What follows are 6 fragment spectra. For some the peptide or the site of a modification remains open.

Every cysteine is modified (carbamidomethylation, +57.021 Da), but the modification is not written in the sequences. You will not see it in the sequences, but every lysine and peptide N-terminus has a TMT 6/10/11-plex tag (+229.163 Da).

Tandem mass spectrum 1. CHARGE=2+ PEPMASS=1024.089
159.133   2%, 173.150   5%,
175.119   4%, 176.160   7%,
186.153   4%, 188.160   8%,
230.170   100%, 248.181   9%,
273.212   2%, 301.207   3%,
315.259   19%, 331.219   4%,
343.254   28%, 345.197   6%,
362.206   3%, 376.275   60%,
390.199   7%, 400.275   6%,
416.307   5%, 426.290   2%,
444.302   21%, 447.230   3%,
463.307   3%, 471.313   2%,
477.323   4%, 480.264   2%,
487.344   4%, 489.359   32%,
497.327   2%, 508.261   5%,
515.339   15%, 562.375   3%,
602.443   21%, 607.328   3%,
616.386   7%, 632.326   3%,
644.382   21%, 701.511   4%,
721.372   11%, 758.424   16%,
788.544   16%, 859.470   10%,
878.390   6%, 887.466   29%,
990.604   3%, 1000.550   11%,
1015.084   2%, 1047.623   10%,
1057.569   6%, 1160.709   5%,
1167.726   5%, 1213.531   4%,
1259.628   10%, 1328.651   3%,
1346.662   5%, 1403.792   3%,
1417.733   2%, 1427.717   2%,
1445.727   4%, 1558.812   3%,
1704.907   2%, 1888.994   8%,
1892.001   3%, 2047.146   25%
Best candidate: no peptide assigned
Precursor neutral mass: 2046.163 Da

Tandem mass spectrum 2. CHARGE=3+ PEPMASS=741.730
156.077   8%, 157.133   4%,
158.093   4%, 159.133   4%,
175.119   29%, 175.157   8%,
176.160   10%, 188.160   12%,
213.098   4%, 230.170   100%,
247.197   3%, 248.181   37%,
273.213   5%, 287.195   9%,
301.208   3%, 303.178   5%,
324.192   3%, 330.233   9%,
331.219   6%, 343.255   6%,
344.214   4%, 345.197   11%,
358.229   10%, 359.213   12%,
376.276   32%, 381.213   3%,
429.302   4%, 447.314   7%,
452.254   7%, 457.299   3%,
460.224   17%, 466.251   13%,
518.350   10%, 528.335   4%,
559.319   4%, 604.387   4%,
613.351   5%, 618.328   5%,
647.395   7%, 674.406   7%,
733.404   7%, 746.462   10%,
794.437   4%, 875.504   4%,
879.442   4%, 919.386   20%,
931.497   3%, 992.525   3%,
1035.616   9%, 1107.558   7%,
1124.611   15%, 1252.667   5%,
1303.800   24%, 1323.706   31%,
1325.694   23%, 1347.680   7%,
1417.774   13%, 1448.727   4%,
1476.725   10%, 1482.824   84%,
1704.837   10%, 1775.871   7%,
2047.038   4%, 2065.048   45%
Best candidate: DDSQEDAKEVEAAK selected as M+1 [confident, 99%]
Monoisotopic mass: 2221.1683 Da
Precursor neutral mass: 2222.168 Da (M+1 peak)
Explained peaks:
cleaved tag	230.170
b_1	345.197
y_1	376.276
y_2-H2O	429.302
y_2	447.314
b_2	460.224
y_3	518.350
y_4	647.395
y_5	746.462
y_6	875.504
b_12-H2O++	879.442
b_6	919.386
y_8	1303.800
b_8	1347.680
a_9	1448.727
b_9	1476.725
b_11	1704.837
b_12	1775.871

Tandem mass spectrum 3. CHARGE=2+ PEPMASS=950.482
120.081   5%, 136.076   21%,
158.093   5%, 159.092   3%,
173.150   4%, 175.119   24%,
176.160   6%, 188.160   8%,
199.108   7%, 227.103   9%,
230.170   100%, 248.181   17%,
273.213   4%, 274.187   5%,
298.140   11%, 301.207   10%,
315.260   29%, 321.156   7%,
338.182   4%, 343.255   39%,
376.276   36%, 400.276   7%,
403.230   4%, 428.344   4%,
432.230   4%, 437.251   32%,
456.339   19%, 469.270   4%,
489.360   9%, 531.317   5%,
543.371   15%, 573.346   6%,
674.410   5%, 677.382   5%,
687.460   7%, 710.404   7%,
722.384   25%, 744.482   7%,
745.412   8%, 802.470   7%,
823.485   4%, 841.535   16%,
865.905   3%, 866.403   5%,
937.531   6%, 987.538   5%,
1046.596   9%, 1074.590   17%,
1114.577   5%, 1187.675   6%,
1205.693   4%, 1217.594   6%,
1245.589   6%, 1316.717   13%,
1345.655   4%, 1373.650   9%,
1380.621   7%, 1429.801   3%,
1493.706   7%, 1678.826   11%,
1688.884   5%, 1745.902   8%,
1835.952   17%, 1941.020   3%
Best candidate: IISMQ(+0.98)MGGDLGEVYR selected as M+1 [tentative, 55%]; or IISMQMGGDLGEVYR selected as M+2 [doubtful, 35%]
A deamidated peptide is hard to tell from a heavier isotope of the unmodified one.
Precursor neutral mass: 1898.949 Da (M+1 peak)
Explained peaks for the leading candidate:
immonium Y	136.076
y_1-NH3	158.093
y_1	175.119
cleaved tag	230.170
a_1	315.260
y_2-NH3	321.156
y_2	338.182
b_1	343.255
a_2	428.344
y_3	437.251
b_2	456.339
b_3	543.371
b_4	674.410

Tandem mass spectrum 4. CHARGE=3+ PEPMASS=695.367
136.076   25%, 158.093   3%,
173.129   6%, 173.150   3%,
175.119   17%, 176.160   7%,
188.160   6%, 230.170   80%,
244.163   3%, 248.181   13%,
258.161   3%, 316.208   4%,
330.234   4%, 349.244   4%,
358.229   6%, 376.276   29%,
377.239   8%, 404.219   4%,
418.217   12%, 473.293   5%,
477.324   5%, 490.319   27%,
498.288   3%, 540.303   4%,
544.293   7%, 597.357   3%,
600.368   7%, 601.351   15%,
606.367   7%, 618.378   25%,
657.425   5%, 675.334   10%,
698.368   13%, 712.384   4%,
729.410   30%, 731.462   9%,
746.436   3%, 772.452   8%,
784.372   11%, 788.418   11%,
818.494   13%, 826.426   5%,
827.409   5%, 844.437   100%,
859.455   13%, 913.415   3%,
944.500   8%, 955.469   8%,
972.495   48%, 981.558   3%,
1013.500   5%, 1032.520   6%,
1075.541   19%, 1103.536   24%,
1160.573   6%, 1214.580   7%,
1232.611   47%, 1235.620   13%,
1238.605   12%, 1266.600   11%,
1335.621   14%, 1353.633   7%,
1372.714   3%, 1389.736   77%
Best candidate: REVDDQMYSIQNK [confident, 99%]
Monoisotopic mass: 2083.0774 Da
Precursor neutral mass: 2083.079 Da
Cleavage: one end was not made by the enzyme
Explained peaks:
immonium Y	136.076
cleaved tag	230.170
b_2++	258.161
y_1	376.276
y_2-NH3	473.293
y_2	490.319
b_2-NH3	498.288
b_3-NH3	597.357
y_3-H2O	600.368
y_3-NH3	601.351
y_3	618.378
b_4-NH3	712.384
b_4	729.410
y_4	731.462
y_5	818.494
b_5-H2O	826.426
b_5-NH3	827.409
b_5	844.437
a_6	944.500
b_6-NH3	955.469
b_6	972.495
y_6	981.558
a_7	1075.541
b_7	1103.536
a_8	1238.605
b_8	1266.600
b_9-H2O	1335.621
b_9	1353.633

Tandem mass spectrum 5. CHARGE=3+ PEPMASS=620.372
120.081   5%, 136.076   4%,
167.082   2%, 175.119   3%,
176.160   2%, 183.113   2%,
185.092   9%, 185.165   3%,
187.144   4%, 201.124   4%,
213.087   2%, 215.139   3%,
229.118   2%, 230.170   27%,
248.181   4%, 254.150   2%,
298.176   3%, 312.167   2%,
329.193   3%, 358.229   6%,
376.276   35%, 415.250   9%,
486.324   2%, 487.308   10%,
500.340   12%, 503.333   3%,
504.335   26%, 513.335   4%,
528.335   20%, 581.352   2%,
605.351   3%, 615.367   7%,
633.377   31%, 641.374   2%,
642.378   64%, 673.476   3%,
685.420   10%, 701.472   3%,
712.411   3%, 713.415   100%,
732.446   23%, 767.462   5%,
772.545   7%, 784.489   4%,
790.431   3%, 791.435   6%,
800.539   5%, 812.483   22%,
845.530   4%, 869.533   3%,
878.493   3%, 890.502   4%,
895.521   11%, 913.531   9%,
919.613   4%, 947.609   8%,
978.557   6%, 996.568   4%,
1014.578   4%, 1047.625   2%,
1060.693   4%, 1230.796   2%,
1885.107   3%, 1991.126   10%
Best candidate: unassigned
Precursor neutral mass: 1858.094 Da

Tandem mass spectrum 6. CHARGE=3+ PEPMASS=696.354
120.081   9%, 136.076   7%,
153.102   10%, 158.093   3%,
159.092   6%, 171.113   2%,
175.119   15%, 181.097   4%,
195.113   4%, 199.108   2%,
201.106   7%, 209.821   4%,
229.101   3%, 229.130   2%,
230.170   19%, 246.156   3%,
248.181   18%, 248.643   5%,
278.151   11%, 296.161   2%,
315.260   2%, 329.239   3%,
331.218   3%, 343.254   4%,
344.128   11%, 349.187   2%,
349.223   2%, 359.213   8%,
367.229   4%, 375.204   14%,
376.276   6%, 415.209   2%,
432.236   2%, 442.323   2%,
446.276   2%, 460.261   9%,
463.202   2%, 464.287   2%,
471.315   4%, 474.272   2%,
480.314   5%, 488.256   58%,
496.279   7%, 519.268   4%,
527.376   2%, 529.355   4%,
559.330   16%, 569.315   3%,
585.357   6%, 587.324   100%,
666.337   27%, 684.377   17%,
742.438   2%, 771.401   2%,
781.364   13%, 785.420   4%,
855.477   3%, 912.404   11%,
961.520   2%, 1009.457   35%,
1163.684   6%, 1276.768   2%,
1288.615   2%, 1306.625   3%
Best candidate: Q(+0.98)EVPPPTVPMDFSWAR [confident, 99%]
Monoisotopic mass: 2086.0397 Da
Precursor neutral mass: 2086.040 Da
Explained peaks:
immonium F	120.081
y_1-NH3	158.093
immonium W	159.092
int. PT-CO	171.113
y_1	175.119
int. PT-H2O	181.097
int. PP	195.113
int. PT	199.108
int. PM-CO	201.106
int. PM	229.101
y_2-NH3	229.130
cleaved tag	230.170
y_2	246.156
int. PPT-H2O	278.151
int. PPT	296.161
a_1	331.218
int. PMD	344.128
b_1	359.213
y_3-NH3	415.209
y_3	432.236
a_2	460.261
b_2	488.256
y_4	519.268
a_3	559.330
b_3-H2O	569.315
b_3	587.324
y_5	666.337
b_4	684.377
y_6	781.364
y_7	912.404
b_7-H2O	961.520
y_8	1009.457
y_11-H2O	1288.615
y_11	1306.625

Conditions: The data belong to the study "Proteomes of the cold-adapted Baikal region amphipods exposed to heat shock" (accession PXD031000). The study compares the proteome response to acute heat shock in three amphipod species, two cold-adapted endemics and one widespread Holarctic species. Animals acclimated at 6 °C were exposed to 24.6 °C or kept at 6 °C for 24 h, with additional pre-exposure controls and a pooled reference, multiplexed by TMT 10-plex labelling. Cleavage enzyme: trypsin. Instrument | Q Exactive. Multiply charged fragments may be listed at their singly charged m/z, since the data were charge-deconvoluted.